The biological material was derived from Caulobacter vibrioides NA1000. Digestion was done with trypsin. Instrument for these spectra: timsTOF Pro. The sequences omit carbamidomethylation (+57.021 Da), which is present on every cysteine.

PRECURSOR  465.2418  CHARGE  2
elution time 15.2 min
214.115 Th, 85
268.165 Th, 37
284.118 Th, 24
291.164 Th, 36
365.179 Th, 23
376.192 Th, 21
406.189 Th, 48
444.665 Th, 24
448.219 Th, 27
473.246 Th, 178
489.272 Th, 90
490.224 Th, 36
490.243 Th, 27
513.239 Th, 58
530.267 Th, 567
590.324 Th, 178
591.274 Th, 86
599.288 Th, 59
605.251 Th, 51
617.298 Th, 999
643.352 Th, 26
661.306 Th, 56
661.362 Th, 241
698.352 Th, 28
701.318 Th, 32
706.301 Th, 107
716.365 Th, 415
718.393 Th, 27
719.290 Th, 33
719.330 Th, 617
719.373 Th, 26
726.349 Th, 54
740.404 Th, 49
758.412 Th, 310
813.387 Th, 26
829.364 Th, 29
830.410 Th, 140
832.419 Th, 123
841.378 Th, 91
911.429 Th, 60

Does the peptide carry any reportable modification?
None to report.

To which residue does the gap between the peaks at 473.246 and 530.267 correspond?
gap=57.021; residue=glycine (G); residue mass=57.021

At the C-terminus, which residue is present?
Arginine (R).

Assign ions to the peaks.
214.115 b2 | 376.192 y4 | 473.246 y5 | 513.239 y6-NH3 | 530.267 y6 | 599.288 y7-H2O | 617.298 y7 | 698.352 b8 | 716.365 y8 | 813.387 y9-NH3 | 830.410 y9

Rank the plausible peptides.
1) VNVSGPGSGR, probability 0.99

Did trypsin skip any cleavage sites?
None were missed.